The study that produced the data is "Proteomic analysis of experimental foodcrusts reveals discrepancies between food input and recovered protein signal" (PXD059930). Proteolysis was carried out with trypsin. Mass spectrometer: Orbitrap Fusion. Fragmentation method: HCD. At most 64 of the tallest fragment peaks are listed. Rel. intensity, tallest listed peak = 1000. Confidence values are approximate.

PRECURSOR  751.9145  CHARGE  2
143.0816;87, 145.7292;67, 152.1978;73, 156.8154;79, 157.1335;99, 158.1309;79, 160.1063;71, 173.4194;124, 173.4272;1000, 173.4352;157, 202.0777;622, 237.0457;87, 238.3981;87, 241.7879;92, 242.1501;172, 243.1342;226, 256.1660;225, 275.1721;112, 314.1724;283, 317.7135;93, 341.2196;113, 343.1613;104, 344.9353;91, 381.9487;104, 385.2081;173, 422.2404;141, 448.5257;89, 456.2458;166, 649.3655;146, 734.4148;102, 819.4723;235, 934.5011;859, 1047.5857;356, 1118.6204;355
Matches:
- AALEALDGLNLFGAK (0.99)
Mods: none
Formula: C68H111N17O21
Backbone bonds with an ion: 9 of 14
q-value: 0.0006
Protein's organism: Salmo salar
Precursor neutral mass: 1501.814 Da
Marked peaks: b2 = 143.0816 | internal LE = 243.1342 | b3 = 256.1660 | y3 = 275.1721 | internal ALE = 314.1724 | internal LNL = 341.2196 | b4 = 385.2081 | y4 = 422.2404 | b5 = 456.2458 | y6 = 649.3655 | y8 = 819.4723 | y9 = 934.5011 | y10 = 1047.5857 | y11 = 1118.6204